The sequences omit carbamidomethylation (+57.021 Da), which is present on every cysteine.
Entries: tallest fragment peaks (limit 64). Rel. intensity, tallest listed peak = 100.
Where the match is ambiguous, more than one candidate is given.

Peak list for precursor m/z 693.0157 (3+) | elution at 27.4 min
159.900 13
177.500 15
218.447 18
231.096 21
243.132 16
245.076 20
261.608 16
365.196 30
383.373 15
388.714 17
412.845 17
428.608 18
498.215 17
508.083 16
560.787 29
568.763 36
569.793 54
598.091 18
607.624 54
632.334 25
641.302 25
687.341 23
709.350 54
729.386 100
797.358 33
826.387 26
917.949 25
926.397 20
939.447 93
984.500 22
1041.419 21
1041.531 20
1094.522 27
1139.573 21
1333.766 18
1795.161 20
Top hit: TEEARPSPAPGPGTPTGTPTR
Confidence: 90%
Also possible: n/a
Modifications: none | Monoisotopic mass: 2076.0236 Da | Precursor mass error: +0.8 ppm | Explained intensity: 41% | Cleavages seen: 6 of 20 | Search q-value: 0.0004 | Protein: TBC1 domain family member 10B (TBC1D10B, Q4KMP7) | Observed mass: 2076.025 Da | Stretches of unproven order: T1-E2, E3-A9, P12-T14, T16-R21
Marked peaks: [(632.334, "y6"), (729.386, "y7"), (365.196, "y7(2+)"), (984.500, "y10"), (1041.531, "y11"), (569.793, "y12(2+)"), (231.096, "b2"), (939.447, "b9"), (560.787, "y12-18(2+)"), (687.341, "prec-17(3+)")]

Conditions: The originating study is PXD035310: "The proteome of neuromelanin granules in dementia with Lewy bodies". Organism: Homo sapiens. Exploratory study of the proteome of neuromelanin granules and the surrounding substantia nigra tissue, isolated by laser microdissection from post-mortem brains of dementia with Lewy bodies cases and healthy controls. Global label-free data-dependent proteomics was validated by targeted parallel reaction monitoring. Digestion was done with trypsin. The instrument was Orbitrap Fusion Lumos, and the fragmentation method was HCD.